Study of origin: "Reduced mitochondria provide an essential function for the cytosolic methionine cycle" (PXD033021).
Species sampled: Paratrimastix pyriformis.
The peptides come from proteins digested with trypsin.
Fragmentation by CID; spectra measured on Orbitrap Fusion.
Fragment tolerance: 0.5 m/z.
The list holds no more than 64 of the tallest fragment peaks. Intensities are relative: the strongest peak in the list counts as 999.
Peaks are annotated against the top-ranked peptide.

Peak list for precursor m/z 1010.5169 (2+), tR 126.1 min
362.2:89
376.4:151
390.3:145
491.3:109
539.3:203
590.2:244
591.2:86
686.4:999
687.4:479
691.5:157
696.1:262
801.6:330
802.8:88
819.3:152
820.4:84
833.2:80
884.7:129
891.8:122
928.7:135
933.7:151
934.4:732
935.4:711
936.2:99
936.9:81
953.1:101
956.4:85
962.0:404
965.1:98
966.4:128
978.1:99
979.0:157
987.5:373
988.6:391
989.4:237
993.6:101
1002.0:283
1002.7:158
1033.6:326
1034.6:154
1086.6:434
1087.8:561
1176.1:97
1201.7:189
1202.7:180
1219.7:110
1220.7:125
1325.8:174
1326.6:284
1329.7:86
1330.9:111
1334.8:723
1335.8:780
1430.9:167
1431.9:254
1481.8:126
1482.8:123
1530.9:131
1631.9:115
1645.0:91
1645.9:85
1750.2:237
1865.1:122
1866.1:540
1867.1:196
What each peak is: 376.4 = y1 +K(tmt); 539.3 = y2 +Y; 686.4 = y3 +F; 801.6 = y4 +D; 987.5 = y5 +W; 1086.6 = y6 +V; 1201.7 = y7 +D; 1329.7 = y8 +Q; 390.3 = b1 +(tmt)-C(cam); 491.3 = b2 +T; 590.2 = b3 +V; 819.3 = b5 +TQ; 934.4 = b6 +D; 1033.6 = b7 +V; 1219.7 = b8 +W; 1334.8 = b9 +D; 1481.8 = b10 +F; 362.2 = a1; 591.2 = b3 13C; 687.4 = y3 13C; 820.4 = b5 13C; 1034.6 = b7 13C; 1202.7 = y7 13C; 1482.8 = b10 13C
Top candidate: (tmt)-C(cam)TVTQDVWDFYK(tmt)
How sure: 0.99
Runners-up: none in contention
Mods: a TMT 6/10/11-plex tag on the N-terminus, carbamidomethylation on C1 and a TMT 6/10/11-plex tag on K12 | Elemental formula: C87[13C]8H140N18[15N]2O26S | Monoisotopic mass: 2019.0177 Da | Precursor mass error: +0.7 ppm | Bonds covered: 11 of 11 | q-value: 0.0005 | Species: Paratrimastix pyriformis | Order taken from the database: none